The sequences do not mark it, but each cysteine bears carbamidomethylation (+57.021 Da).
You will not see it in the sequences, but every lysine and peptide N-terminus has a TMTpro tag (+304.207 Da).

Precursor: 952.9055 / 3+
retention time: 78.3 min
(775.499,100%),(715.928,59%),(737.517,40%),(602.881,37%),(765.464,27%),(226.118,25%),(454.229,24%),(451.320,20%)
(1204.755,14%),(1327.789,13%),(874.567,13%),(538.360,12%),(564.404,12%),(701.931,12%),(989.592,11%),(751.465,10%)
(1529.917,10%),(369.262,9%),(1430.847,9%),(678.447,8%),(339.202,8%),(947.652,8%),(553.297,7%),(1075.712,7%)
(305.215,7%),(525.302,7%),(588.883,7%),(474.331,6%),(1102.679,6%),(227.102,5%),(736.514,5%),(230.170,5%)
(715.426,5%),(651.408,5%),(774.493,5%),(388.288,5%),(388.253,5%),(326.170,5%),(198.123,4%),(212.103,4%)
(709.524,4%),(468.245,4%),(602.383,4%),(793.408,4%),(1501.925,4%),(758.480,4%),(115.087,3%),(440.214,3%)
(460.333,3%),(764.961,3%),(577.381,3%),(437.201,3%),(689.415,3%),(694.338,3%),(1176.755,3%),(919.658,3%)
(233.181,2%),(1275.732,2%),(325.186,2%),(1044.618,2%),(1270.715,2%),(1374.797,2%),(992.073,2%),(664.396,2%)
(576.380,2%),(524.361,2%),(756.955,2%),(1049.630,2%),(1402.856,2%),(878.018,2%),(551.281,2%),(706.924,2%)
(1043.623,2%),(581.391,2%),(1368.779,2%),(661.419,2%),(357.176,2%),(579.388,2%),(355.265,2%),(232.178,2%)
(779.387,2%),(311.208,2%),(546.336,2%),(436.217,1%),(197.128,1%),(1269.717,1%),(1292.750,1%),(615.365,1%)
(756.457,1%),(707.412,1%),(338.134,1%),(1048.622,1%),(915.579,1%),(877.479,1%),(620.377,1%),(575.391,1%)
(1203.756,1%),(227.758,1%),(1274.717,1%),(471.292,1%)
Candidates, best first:
- KPIQEPEVPQIDVPNLK [99%]
Modified residues: only the fixed ones; Calculated mass: 2855.6942 Da; Protein: RalA-binding protein 1 (RALBP1, Q15311); Precursor neutral mass: 2855.695 Da; Order not shown by the fragments: P2-I3, P9-Q10
Fragment annotation:
775.499  y4
715.928  b7++
737.517  b1
602.881  b5++
765.464  b8++
226.118  PQ internal
454.229  EVPQ internal
451.320  y1
1204.755  b5
1327.789  y9
874.567  y5
538.360  b4++
564.404  y2
989.592  y6
1529.917  b8
369.262  b1++
1430.847  b7
678.447  y3
339.202  PIQ internal
947.652  b3
553.297  PQIDV internal
1075.712  b4
305.215  whole tag
474.331  b3++
1102.679  y7
227.102  EP internal
651.408  b6++
388.253  y4++
326.170  PEV internal
198.123  PQ-CO internal
212.103  PN internal
709.524  a1
468.245  PIQE internal
1501.925  a8
758.480  y4-NH3
694.338  PIQEPE internal
1176.755  a5
919.658  a3
325.186  VPQ internal
992.073  b12++
664.396  y9++
756.955  b8-NH3++
1402.856  a7
878.018  b10++
551.281  PEVPQ internal
706.924  b7-H2O++
661.419  y3-NH3
357.176  QID internal
197.128  VP internal
756.457  b8-H2O++
707.412  b7-NH3++

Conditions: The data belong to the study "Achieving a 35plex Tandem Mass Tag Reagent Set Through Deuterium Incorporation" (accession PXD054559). Species: Homo sapiens. The sample: material: cells. Digested with trypsin. Fragmentation technique: HCD.